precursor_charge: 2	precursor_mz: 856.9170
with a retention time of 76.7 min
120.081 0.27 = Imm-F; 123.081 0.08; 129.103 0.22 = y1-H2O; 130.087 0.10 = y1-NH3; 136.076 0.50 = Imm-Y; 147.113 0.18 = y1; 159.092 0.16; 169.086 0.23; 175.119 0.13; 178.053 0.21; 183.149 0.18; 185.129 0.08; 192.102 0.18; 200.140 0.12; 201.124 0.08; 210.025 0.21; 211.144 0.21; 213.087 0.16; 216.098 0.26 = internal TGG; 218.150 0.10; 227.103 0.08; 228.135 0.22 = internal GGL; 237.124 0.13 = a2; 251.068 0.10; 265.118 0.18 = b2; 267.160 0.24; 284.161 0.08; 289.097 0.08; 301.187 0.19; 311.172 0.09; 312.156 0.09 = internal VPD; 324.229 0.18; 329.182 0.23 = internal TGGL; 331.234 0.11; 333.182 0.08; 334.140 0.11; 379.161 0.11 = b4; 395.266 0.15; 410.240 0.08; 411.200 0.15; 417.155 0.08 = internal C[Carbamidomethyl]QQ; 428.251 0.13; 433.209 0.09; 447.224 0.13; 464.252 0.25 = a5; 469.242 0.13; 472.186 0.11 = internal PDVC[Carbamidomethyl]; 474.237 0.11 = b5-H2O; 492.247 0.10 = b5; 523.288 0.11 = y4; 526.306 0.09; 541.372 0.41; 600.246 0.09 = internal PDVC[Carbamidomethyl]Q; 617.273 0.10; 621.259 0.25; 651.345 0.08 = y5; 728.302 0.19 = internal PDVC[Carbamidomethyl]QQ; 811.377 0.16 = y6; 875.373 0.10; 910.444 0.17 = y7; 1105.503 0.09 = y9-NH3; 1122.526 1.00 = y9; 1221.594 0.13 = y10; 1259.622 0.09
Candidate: YTGGLVPDVC[Carbamidomethyl]QQFTK
Estimated confidence: fairly confident, 90%
PTMs: carbamidomethylation on C10; Chemical formula: C76H117N19O24S; Calculated monoisotopic mass: 1711.8240 Da; Cleavages seen: 9 of 14; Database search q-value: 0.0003; Order taken from the database: Y1-T2, P7-D8, Q12-T14

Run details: Experimental condition: organism: Montipora capitata; material: coral tissue and skeletal matrix. The enzyme used for digestion was trypsin. Instrument: Q Exactive (fragmentation by HCD).